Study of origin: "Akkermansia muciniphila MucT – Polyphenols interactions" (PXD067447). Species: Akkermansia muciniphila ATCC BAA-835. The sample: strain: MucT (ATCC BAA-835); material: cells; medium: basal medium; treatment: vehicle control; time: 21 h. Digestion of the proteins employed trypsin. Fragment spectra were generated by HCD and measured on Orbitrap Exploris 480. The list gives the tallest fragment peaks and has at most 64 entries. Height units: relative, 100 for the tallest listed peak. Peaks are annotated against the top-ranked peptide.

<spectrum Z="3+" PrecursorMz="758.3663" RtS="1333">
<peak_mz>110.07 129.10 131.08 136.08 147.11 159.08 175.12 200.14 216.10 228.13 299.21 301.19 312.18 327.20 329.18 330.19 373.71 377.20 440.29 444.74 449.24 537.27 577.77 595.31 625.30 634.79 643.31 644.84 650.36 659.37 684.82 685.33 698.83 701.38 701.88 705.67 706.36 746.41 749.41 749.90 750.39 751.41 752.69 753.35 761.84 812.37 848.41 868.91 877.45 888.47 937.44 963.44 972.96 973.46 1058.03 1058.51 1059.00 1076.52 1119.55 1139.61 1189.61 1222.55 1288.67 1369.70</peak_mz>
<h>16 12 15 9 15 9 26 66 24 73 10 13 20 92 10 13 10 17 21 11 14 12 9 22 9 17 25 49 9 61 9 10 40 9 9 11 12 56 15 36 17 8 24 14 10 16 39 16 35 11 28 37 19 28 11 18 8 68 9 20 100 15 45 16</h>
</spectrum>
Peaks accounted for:
175.12 → y1
312.18 → y2
449.24 → y3
659.37 → y5
330.19 → y5++
746.41 → y6
373.71 → y6++
877.45 → y7
1119.55 → y9
1222.55 → y10
761.84 → y12++
812.37 → y13++
868.91 → y14++
937.44 → y15++
972.96 → y16++
705.67 → y18+++
159.08 → b2
216.10 → b3
329.18 → b4
537.27 → b6
650.36 → b7
751.41 → b8
888.47 → b9
444.74 → b9++
577.77 → b11++
634.79 → b12++
698.83 → b13++
131.08 → a2
301.19 → a4
752.69 → p-NH3+++
110.07 → immonium H
136.08 → immonium Y
973.46 → y16++ isotope
ID: SAGLAHLTHYCNQMSPLHHR [very high, 99%]
Chemical formula: C97H149N33O27S2; Theoretical neutral mass: 2272.0742 Da; Intensity explained: 41%; Organism: Akkermansia muciniphila; Neutral mass: 2272.077 Da; Order not shown by the fragments: S1-A2, P16-L17
Looks chimeric with: NLVIIDAREDTEK [z=2] - y1 147.11, b2 228.13, b3 327.20, y3 377.20, b4 440.29, y7 848.41, y8 963.44, y9 1076.52, b10 1139.61, y10 1189.61, y11 1288.67, b12 1369.70